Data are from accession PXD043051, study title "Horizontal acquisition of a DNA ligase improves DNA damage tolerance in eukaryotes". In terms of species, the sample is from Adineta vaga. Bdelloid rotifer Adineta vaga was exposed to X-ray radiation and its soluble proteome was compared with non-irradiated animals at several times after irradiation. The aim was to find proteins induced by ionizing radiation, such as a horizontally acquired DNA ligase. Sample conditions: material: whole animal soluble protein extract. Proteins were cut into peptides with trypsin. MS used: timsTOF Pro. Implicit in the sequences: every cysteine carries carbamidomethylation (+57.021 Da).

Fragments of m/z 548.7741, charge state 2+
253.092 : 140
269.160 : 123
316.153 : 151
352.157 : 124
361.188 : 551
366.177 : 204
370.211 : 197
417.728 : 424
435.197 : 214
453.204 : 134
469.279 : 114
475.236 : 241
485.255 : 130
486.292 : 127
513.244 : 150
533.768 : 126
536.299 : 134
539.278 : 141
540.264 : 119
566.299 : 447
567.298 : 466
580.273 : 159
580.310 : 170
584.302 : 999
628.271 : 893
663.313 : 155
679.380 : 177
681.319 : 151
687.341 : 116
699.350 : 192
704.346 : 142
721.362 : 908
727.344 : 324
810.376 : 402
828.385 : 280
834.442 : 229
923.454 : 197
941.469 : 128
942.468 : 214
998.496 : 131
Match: FDIHDVTLH
Estimated probability: 99%
Chemical formula: C50H73N13O15
Theoretical neutral mass: 1095.5349 Da
Precursor error: -1.1 ppm
Backbone bonds with an ion: 8 of 8
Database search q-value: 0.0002
Measured neutral mass: 1095.534 Da
Cleavage: one end was not made by the enzyme
Order not shown by the fragments: none
Annotated peaks: 253.092 -> int. HD; 269.160 -> y2; 361.188 -> y6^2; 366.177 -> int. DIH; 370.211 -> y3; 417.728 -> y7^2; 469.279 -> y4; 475.236 -> y8^2; 513.244 -> b4; 540.264 -> parent-NH3^2; 566.299 -> y5-H2O; 584.302 -> y5; 628.271 -> b5; 699.350 -> a6; 721.362 -> y6; 727.344 -> b6; 810.376 -> b7-H2O; 828.385 -> b7; 834.442 -> y7; 923.454 -> b8-H2O; 941.469 -> b8